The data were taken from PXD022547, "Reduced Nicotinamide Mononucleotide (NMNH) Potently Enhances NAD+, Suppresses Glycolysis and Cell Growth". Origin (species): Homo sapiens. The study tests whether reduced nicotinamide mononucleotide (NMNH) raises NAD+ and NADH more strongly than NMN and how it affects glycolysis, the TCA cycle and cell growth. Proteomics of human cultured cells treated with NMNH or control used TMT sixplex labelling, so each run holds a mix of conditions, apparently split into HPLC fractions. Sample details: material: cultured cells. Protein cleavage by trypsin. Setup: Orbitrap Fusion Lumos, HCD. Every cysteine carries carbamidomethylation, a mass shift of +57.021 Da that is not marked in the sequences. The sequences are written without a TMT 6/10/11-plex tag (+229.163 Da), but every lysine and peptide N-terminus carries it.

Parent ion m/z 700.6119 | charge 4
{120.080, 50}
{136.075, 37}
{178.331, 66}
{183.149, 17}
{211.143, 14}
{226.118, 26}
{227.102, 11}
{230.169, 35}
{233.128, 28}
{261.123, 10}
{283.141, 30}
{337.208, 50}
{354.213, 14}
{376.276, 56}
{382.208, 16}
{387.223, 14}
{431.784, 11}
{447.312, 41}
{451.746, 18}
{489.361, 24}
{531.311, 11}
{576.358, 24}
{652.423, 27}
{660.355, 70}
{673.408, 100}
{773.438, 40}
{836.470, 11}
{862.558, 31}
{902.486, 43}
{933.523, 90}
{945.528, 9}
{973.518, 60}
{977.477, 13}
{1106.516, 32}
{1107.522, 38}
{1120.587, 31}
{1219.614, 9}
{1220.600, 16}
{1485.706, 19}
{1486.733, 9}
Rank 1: GPFELEAFYSDPQGVPYPEAK
ID confidence: secure, 99%
Other possibilities: none close
Mods: only the fixed ones; Elemental formula: C126[13C]8H193N25[15N]2O38; Precursor mass error: -0.9 ppm; Intensity explained: 72%; Cleavages seen: 13 of 20; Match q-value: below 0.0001; Source protein: Heat shock protein 105 kDa (HSPH1, Q92598); Location: 438-458; Organism: Homo sapiens; Neutral mass: 2798.418 Da; Stretches of unproven order: G1-F3, Y9-D11, P12-V15
Interpreted peaks:
673.41: y4
933.52: y6
660.36: b4
973.52: b7
376.28: y1
120.08: immonium F
337.21: y4++
902.49: b6
447.31: y2
773.44: b5
136.08: immonium Y
230.17: intact tag
1120.59: b8
283.14: int(PQG)
233.13: int(PY-CO)
226.12: int(PQ)
576.36: y3
1485.71: b11
382.21: int(PQGV)
227.10: int(PE)
836.47: y5
531.31: b3
261.12: int(PY)
945.53: a7